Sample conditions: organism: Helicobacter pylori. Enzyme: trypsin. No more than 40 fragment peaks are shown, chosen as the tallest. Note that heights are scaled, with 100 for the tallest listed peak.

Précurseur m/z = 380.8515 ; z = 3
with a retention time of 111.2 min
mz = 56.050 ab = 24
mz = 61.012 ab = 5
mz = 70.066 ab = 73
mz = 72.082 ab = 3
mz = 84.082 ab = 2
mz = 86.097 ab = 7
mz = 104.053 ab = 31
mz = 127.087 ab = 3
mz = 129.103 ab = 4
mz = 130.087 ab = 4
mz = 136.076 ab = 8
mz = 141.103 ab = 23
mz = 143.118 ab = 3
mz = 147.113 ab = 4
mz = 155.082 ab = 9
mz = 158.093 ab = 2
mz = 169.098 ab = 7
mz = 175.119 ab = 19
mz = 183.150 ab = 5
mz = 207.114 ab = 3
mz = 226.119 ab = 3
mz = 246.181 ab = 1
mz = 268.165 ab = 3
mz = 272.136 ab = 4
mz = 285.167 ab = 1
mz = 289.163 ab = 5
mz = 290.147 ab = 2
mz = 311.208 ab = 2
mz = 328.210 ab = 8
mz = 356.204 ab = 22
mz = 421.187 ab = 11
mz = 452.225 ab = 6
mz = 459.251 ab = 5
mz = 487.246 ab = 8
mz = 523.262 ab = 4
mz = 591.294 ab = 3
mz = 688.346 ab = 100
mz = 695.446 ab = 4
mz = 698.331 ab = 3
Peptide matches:
1) RGAAMMAYNR: 0.99
Calculated monoisotopic mass: 1139.5328 Da; Backbone bonds with an ion: 7 of 9; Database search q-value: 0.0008
Peak identities:
immonium M	104.05
immonium Y	136.08
y1-NH3	158.09
y1	175.12
y2-NH3	272.14
b3	285.17
y2	289.16
a4	328.21
b4	356.20
y3	452.23
a5	459.25
b5	487.25
y4	523.26
Another precursor seems to contribute: APGIMDR (2+), giving b2 169.10, b3 226.12, y2 290.15, y3 421.19, y5 591.29, y6 688.35